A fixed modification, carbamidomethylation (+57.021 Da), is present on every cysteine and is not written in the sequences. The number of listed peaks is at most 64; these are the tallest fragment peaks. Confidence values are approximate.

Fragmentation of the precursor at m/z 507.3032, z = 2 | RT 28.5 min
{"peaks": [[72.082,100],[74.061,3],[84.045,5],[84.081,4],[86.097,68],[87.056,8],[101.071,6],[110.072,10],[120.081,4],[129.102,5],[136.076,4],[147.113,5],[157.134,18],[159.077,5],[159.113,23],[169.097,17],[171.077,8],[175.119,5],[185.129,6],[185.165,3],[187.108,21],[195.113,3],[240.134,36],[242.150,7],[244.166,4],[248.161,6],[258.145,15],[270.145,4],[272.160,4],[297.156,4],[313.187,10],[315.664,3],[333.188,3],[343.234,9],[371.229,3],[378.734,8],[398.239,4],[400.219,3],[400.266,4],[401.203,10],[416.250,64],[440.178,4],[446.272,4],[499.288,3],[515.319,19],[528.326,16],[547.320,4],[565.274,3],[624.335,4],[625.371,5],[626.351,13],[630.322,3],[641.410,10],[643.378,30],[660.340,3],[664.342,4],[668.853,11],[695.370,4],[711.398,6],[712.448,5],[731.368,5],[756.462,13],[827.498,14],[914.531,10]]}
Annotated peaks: 72.082 immonium V, 86.097 immonium L/I, 416.250 y4+, 240.134 b3-H2O+, 643.378 y6+, 159.113 a2+, 187.108 b2+, 515.319 y5+, 157.134 internal AI-CO, 169.097 b2-H2O+, 258.145 b3+, 827.498 y8+, 626.351 y6-NH3+, 756.462 y7+, 914.531 y9+, 313.187 y6-H2O++, 343.234 a4+, 378.734 y7++, 242.150 internal IQ, 185.129 internal AI, 248.161 y2+, 101.071 immonium Q, 129.102 y1-H2O+, 84.045 immonium Q-NH3, 625.371 y6-H2O+, 147.113 y1+, 159.077 internal SA, 84.081 immonium K-NH3, 398.239 y4-H2O+, 272.160 internal SAI, 270.145 internal PAT, 499.288 b5+, 400.219 internal SAIQ, 74.061 immonium T, 371.229 b4+
Candidate: VSAIQVPATK, probability 0.99
Mods: none | Chemical formula: C45H80N12O14 | Theoretical neutral mass: 1012.5917 Da | Mass error: +0.1 ppm | Explained intensity: 78% | Cleavages seen: 8 of 9 | Protein match: DNA-binding protein (PHG287, Q7WX55) | Location: 101-110 | Species: Cupriavidus necator | Measured neutral mass: 1012.592 Da

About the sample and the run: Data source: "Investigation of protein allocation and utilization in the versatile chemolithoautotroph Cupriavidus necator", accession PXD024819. The specimen is from Cupriavidus necator H16. Sample details: strain: H16 (DSM 428); genome: GCA_000009285.2; material: whole cells; setting: chemostat steady state; medium: minimal medium, ammonium limitation (fructose carbon source); dilution rate: 0.20 per hour. enzyme=trypsin. Spectra were recorded on Q Exactive HF using HCD fragmentation.